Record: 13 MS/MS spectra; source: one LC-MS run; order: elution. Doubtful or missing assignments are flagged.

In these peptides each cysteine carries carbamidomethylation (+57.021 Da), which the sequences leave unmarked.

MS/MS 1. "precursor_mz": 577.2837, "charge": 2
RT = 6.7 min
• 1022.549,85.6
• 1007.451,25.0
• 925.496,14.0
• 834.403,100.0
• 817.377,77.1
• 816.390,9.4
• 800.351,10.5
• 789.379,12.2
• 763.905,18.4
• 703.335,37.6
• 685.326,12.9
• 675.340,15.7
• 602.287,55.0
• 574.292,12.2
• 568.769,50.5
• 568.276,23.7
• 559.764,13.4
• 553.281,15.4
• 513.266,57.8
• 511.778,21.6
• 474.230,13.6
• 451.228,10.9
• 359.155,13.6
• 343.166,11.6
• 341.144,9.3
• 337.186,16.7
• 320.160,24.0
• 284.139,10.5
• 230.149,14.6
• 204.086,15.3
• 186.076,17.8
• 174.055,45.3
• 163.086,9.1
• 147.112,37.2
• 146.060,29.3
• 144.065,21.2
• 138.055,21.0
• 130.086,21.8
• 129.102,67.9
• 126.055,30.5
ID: RETSQTNW[Trp->Kynurenin]K
Confidence: probable, 90%
Calculated monoisotopic mass: 1152.5524 Da
Taxon: Homo sapiens
Measured neutral mass: 1152.553 Da
Fragment annotation: 129.102 y1-18; 130.086 y1-17; 147.112 y1; 320.160 y2-17; 337.186 y2; 343.166 b6-18^2; 451.228 y3; 474.230 b4; 568.276 prec-18^2; 568.769 prec-17^2; 574.292 a5; 602.287 b5; 675.340 a6; 685.326 b6-18; 703.335 b6; 789.379 a7; 800.351 b7-17; 817.377 b7; 1007.451 b8

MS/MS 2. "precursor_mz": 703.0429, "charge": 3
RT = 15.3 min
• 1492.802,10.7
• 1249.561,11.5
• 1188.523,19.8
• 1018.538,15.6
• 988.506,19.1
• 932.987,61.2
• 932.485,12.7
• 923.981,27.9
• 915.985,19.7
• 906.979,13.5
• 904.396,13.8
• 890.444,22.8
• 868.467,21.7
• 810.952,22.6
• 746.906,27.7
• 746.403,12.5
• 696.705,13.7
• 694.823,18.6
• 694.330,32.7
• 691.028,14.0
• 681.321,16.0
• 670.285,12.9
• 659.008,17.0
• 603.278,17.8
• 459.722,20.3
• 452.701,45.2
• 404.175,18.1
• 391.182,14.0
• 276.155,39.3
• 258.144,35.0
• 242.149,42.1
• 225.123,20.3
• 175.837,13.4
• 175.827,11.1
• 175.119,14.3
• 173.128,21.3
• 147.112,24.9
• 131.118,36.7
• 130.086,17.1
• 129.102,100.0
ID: TVSLTVCSAVKTEKTPQEK picked at isotope +1
Confidence: possible, 45%
Alternatives: LQTEVELAESKLKSSTSEK (unlikely, 20%)
More than one sequence is compatible with the scan.
Measured neutral mass: 2106.107 Da (M+1 peak)
Fragment annotation for the first candidate: 129.102 y1-18; 130.086 y1-17; 147.112 y1; 173.128 a2; 258.144 y2-18; 276.155 y2; 696.705 prec-18^3; 906.979 b17-18^2; 915.985 b17^2; 1018.538 b10

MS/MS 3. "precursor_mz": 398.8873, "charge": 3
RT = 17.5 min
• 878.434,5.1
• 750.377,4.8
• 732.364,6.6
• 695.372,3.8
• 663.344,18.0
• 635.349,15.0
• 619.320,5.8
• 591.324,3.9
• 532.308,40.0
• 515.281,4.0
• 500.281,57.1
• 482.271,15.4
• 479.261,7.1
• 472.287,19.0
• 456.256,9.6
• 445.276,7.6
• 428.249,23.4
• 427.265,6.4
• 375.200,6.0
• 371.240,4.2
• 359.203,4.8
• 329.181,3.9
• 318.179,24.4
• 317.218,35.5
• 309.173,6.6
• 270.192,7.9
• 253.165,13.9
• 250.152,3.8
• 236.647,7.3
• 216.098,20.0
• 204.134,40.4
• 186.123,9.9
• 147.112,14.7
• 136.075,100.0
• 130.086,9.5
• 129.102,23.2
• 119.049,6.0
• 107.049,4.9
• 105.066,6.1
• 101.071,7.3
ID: LRETYSQLGK
Confidence: confident, 99%
Calculated monoisotopic mass: 1193.6404 Da
Taxon: Homo sapiens
Measured neutral mass: 1193.640 Da
Termini: one end was not made by the enzyme
Fragment annotation: 101.071 immonium Q; 129.102 y1-18; 130.086 y1-17; 136.075 immonium Y; 147.112 y1; 186.123 y2-18; 204.134 y2; 216.098 internal SQ; 253.165 b2-17; 270.192 b2; 317.218 y3; 329.181 internal SQL; 371.240 a3; 427.265 y4-18; 428.249 y4-17; 445.276 y4; 472.287 a4; 482.271 b4-18; 500.281 b4; 515.281 y5-17; 532.308 y5; 635.349 a5; 663.344 b5; 695.372 y6; 732.364 b6-18; 750.377 b6; 878.434 b7

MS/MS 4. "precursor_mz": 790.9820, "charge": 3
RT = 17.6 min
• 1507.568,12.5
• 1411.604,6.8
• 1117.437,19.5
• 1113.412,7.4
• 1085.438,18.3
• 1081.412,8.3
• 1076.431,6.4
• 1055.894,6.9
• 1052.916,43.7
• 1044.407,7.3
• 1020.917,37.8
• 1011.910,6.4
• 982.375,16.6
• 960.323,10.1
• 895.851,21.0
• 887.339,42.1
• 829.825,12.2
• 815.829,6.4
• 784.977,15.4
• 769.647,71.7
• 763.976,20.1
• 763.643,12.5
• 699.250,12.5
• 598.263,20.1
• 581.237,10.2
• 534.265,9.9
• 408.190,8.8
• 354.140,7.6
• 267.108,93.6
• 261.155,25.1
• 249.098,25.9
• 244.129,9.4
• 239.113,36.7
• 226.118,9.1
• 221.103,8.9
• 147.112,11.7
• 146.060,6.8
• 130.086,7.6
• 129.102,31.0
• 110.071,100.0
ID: HESCGQCTPCREGVDW[Trp->Kynurenin]M[Oxidation]NK
Confidence: probable, 90%
Calculated monoisotopic mass: 2369.9246 Da
Taxon: Homo sapiens
Measured neutral mass: 2369.924 Da
Fragment annotation: 110.071 immonium H; 129.102 y1-18; 130.086 y1-17; 147.112 y1; 239.113 a2; 244.129 y2-17; 249.098 b2-18; 261.155 y2; 267.108 b2; 354.140 b3; 408.190 y3; 534.265 y4-64; 581.237 y4-17; 598.263 y4; 699.250 b6; 769.647 prec-64^3; 784.977 prec-18^3; 829.825 b14^2; 887.339 b15^2; 960.323 b8; 982.375 b16^2; 1020.917 y17-64^2; 1044.407 y17-17^2; 1052.916 y17^2; 1055.894 b17^2; 1085.438 y18-64^2; 1117.437 y18^2; 1411.604 y11

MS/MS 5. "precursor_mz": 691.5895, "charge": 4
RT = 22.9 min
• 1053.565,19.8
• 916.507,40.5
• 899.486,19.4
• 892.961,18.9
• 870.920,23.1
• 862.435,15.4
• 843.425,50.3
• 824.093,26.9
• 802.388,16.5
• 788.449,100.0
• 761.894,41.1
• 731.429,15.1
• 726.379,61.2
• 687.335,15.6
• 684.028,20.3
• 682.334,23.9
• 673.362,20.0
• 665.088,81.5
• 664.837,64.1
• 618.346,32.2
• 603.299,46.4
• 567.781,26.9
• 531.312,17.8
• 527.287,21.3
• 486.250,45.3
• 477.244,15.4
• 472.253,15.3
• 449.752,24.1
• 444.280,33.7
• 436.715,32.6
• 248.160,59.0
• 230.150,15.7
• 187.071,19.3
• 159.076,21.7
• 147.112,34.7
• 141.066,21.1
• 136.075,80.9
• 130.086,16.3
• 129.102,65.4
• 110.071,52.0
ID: no confident match
Measured neutral mass: 2762.329 Da

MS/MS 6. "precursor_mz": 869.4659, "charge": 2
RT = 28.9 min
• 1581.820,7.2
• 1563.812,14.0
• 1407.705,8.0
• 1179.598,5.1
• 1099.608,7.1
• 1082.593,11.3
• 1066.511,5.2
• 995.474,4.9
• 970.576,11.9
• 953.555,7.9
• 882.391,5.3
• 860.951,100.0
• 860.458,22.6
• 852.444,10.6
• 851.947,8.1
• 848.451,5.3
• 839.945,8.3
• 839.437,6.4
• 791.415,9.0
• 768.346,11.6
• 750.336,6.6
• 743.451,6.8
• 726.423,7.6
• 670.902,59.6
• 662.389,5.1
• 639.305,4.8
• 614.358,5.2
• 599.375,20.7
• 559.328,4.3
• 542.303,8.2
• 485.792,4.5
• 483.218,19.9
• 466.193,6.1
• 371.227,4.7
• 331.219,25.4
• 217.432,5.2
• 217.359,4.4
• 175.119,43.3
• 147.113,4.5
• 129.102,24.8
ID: AND[Dehydrated]DLKENIAIVERR
Confidence: possible, 50%
Alternatives: ANDD[Dehydrated]LKENIAIVERR (possible, 40%)
The fragments leave the site open.
Measured neutral mass: 1736.917 Da
Fragment annotation for the first candidate: 175.119 y1; 331.219 y2; 371.227 internal LKE; 485.792 y8^2; 542.303 y4-17; 559.328 y4; 614.358 y10^2; 639.305 b6; 662.389 y11-17^2; 670.902 y11^2; 726.423 y6-17; 743.451 y6; 750.336 b7-18; 768.346 b7; 860.458 prec-18^2; 860.951 prec-17^2; 882.391 b8; 953.555 y8-17; 970.576 y8; 995.474 b9; 1066.511 b10; 1082.593 y9-17; 1099.608 y9; 1179.598 b11; 1407.705 b13; 1563.812 b14

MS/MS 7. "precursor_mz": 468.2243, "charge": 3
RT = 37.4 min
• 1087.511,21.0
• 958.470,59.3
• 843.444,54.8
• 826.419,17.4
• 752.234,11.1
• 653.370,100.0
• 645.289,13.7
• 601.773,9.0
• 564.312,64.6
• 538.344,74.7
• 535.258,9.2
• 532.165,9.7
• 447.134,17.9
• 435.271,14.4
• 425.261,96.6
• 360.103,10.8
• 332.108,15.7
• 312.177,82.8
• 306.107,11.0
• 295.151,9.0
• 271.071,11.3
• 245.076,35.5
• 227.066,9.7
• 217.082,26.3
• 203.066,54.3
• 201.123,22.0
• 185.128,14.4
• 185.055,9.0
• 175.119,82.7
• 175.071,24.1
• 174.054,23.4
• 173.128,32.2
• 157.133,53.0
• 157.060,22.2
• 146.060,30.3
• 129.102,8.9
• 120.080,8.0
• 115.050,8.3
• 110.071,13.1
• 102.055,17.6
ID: ISDEDW[Trp->Kynurenin]DIIHR
Confidence: probable, 90%
Calculated monoisotopic mass: 1401.6525 Da
Taxon: Homo sapiens
Measured neutral mass: 1401.651 Da
Fragment annotation: 102.055 immonium E; 110.071 immonium H; 173.128 a2; 175.071 internal SD-28; 175.119 y1; 185.055 internal SD-18; 201.123 b2; 203.066 internal SD; 217.082 internal DE-28; 227.066 internal DE-18; 245.076 internal DE; 295.151 y2-17; 306.107 internal DW[Trp->Kynurenin]; 312.177 y2; 332.108 internal SDE; 360.103 internal DED; 425.261 y3; 447.134 internal SDED; 535.258 y8-18^2; 538.344 y4; 601.773 y9^2; 645.289 y10^2; 653.370 y5; 826.419 y6-17; 843.444 y6; 958.470 y7; 1087.511 y8

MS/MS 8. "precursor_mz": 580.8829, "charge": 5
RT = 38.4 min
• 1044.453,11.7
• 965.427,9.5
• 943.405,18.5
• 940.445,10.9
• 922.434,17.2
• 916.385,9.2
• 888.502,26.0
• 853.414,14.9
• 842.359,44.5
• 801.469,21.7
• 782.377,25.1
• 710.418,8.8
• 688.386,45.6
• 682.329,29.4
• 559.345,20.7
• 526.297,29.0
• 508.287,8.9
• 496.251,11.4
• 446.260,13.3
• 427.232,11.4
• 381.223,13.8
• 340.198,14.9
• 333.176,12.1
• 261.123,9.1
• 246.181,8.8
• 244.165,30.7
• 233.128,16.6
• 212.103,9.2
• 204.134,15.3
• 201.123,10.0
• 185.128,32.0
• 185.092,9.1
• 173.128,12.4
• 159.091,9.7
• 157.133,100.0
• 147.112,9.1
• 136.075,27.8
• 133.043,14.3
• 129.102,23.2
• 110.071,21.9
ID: AISPNKVPYYINHETQTTCWDHPK picked at isotope +1
Confidence: probable, 90%
Calculated monoisotopic mass: 2898.3759 Da
Taxon: Homo sapiens
Measured neutral mass: 2899.378 Da (M+1 peak)
Fragment annotation: 110.071 immonium H; 129.102 y1-18; 133.043 immonium C(cam); 136.075 immonium Y; 147.112 y1; 157.133 a2; 159.091 immonium W; 173.128 internal IS-28; 185.092 internal SP; 185.128 b2; 201.123 internal IS; 212.103 internal PN; 233.128 internal PY-28; 244.165 y2; 261.123 internal PY; 340.198 internal PNK; 381.223 y3; 427.232 internal SPNK; 496.251 y4; 682.329 y5; 710.418 b7; 842.359 y6; 943.405 y7; 965.427 y15^2; 1044.453 y8

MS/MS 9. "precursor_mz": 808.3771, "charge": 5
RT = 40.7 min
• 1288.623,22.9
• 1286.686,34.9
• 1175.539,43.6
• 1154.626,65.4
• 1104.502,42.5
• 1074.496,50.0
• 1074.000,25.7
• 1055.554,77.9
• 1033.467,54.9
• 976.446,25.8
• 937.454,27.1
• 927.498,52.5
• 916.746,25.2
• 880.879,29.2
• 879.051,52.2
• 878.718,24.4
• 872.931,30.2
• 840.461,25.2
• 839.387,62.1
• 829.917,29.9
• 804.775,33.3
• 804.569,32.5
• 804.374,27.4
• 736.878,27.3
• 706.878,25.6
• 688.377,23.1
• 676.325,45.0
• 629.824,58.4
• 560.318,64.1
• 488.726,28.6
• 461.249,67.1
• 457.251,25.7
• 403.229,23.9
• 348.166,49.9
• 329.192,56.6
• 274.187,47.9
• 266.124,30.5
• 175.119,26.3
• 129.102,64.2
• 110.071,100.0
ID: HQEHKGEIDAHEDSFKSADESGQALLAAGHYASDEVR picked at isotope +3
Confidence: confident, 99%
Calculated monoisotopic mass: 4033.8427 Da
Taxon: Homo sapiens
Measured neutral mass: 4036.849 Da (M+3 peak)
Fragment annotation: 110.071 immonium H; 175.119 y1; 266.124 b2; 274.187 y2; 403.229 y3; 488.726 y8^2; 676.325 y6; 736.878 y14^2; 804.374 prec-17^5; 804.569 prec-17^5 iso1; 804.775 prec-17^5 iso2; 839.387 y7; 872.931 y17^2; 878.718 b24^3; 879.051 b24^3 iso1; 880.879 b15^2; 937.454 y18^2; 976.446 y8; 1033.467 y9; 1074.000 y21^2; 1074.496 b9; 1104.502 y10; 1175.539 y11; 1288.623 y12

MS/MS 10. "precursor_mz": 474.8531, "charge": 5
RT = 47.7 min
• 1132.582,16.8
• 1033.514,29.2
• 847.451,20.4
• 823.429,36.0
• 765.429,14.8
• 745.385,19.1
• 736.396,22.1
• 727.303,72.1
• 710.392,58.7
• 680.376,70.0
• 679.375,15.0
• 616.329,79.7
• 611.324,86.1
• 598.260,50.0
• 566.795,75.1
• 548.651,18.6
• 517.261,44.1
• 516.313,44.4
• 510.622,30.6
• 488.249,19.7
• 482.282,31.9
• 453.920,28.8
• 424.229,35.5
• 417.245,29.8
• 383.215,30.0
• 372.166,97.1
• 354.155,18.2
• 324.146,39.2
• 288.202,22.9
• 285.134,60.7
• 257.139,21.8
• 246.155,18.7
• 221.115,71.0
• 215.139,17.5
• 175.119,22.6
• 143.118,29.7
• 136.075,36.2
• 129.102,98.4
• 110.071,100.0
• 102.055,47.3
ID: HFSPEEIAVKVVGEHVEVHAR picked at isotope +1
Confidence: confident, 99%
Calculated monoisotopic mass: 2368.2288 Da
Taxon: Homo sapiens
Measured neutral mass: 2369.229 Da (M+1 peak)
Fragment annotation: 102.055 immonium E; 110.071 immonium H; 175.119 y1; 246.155 y2; 257.139 a2; 285.134 b2; 354.155 b3-18; 372.166 b3; 383.215 y3; 424.229 y7^2; 453.920 y12^3; 482.282 y4; 510.622 y14^3; 517.261 y9^2; 566.795 y10^2; 598.260 b5; 611.324 y5; 616.329 y11^2; 680.376 y12^2; 710.392 y6; 727.303 b6; 765.429 y14^2; 847.451 y7; 1033.514 y9; 1132.582 y10

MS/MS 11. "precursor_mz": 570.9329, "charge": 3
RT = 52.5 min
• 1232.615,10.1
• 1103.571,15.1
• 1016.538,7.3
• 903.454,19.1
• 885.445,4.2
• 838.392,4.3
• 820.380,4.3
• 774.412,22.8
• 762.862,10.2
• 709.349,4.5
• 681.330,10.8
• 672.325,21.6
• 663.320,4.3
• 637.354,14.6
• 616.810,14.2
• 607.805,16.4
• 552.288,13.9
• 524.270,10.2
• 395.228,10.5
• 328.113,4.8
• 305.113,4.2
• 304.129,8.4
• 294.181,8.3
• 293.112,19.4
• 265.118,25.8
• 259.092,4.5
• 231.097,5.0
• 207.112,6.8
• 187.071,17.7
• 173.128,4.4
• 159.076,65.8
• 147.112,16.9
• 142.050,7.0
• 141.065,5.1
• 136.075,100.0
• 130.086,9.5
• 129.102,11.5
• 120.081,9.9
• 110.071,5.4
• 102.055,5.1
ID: N[Deamidated]AYEESLEHLETFK
Confidence: probable, 95%
Calculated monoisotopic mass: 1709.7784 Da
Measured neutral mass: 1709.777 Da
Fragment annotation: 102.055 immonium E; 110.071 immonium H; 120.081 immonium F; 129.102 y1-18; 130.086 y1-17; 136.075 immonium Y; 147.112 y1; 159.076 a2; 187.071 b2; 231.097 internal ET; 259.092 internal EE; 265.118 internal YE-28; 293.112 internal YE; 294.181 y2; 395.228 y3; 524.270 y4; 552.288 y9^2; 607.805 y10-18^2; 616.810 y10^2; 637.354 y5; 672.325 y11-18^2; 681.330 y11^2; 762.862 y12^2; 774.412 y6; 885.445 y7-18; 903.454 y7; 1016.538 y8; 1103.571 y9; 1232.615 y10

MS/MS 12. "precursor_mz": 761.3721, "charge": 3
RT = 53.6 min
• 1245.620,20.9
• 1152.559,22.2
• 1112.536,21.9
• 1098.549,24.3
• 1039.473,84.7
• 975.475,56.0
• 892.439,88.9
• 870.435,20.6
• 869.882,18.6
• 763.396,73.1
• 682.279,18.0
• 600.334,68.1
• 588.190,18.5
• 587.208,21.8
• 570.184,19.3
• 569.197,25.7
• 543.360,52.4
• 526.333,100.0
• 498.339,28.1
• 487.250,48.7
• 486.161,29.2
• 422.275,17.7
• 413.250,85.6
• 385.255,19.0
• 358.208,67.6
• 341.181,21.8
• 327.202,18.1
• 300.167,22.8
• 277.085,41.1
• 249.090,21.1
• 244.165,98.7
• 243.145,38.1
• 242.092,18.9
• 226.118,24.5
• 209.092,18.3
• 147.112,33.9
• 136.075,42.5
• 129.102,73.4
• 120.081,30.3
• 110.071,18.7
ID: NKGIIW[Oxidation]GEDTLM[Oxidation]EYLENPK
Confidence: likely, 70%
Measured neutral mass: 2281.094 Da
Fragment annotation: 129.102 y1-18; 136.075 immonium Y; 147.112 y1; 226.118 b2-17; 243.145 b2; 244.165 y2; 249.090 internal M[Oxidation]E-28; 277.085 internal M[Oxidation]E; 300.167 b3; 341.181 y3-17; 358.208 y3; 385.255 a4; 413.250 b4; 487.250 y4; 498.339 a5; 526.333 b5; 600.334 y5; 763.396 y6; 869.882 y14-18^2; 892.439 y7; 975.475 y8-64; 1039.473 y8; 1112.536 b10-18; 1152.559 y9

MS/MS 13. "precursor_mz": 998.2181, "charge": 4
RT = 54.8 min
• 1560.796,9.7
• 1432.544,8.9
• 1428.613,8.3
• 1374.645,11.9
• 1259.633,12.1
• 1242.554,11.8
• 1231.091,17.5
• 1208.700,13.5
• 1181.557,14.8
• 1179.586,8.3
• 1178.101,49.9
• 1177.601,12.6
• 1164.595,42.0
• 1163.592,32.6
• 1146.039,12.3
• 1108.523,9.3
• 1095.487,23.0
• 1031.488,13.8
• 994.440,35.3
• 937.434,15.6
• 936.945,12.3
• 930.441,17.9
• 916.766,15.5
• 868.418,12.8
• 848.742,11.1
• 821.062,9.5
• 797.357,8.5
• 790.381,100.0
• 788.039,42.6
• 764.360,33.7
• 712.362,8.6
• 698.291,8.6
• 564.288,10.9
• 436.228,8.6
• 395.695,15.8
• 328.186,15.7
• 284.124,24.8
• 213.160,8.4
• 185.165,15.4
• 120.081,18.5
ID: ERPEISPPSDFEHTIHVGFDAVTGEFTGM[Oxidation]PEQW[Trp->Kynurenin]AR
Confidence: possible, 40%
Measured neutral mass: 3988.843 Da
Fragment annotation: 120.081 immonium F; 395.695 y6^2; 436.228 y3; 564.288 y4; 712.362 b6; 764.360 b20^3; 788.039 b21^3; 790.381 y6; 821.062 b22^3; 868.418 b15^2; 916.766 b25^3; 930.441 y8-64; 936.945 b16^2; 994.440 y8; 1031.488 y9-64; 1095.487 y9; 1108.523 b10; 1146.039 b20^2; 1181.557 b21^2; 1231.091 b22^2; 1242.554 y10; 1374.645 b25^2; 1428.613 y12

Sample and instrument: This one is from Homo sapiens. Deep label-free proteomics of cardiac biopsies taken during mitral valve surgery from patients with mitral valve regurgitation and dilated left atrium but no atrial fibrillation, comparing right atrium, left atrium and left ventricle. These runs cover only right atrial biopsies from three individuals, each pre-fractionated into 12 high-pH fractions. Recorded for this sample: material: right atrium biopsy; clinical group: mitral valve regurgitation; fraction: 12. The proteins underwent trypsin digestion. Instrument: Q Exactive, HCD.